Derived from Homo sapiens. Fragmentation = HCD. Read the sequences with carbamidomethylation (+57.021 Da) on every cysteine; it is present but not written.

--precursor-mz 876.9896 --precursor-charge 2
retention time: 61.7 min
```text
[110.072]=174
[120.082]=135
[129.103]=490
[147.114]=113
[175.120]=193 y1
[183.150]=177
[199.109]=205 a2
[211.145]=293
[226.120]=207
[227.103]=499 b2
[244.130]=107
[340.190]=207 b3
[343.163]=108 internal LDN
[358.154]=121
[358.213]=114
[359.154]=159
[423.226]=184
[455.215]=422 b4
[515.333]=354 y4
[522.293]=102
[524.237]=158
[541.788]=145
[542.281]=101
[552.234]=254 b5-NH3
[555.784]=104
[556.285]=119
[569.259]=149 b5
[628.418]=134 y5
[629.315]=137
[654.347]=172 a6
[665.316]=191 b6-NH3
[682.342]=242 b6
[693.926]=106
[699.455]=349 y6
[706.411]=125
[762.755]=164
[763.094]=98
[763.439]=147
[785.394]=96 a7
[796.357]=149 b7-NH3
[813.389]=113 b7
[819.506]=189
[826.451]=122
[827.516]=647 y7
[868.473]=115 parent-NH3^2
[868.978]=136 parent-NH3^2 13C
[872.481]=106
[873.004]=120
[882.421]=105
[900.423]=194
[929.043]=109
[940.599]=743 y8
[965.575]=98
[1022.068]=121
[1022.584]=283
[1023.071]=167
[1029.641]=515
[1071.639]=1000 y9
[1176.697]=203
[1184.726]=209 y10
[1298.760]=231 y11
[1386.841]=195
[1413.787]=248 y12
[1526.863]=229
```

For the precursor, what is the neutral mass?
1751.965 Da, obtained as 2 × (m/z − 1.00728).

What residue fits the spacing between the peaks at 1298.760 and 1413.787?
Between the peaks lies a gap of 115.027, matching aspartate (D), for which the residue mass is 115.027.

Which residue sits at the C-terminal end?
R, that is, arginine.

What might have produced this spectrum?
1. PELDNLMIQAIQVLR: high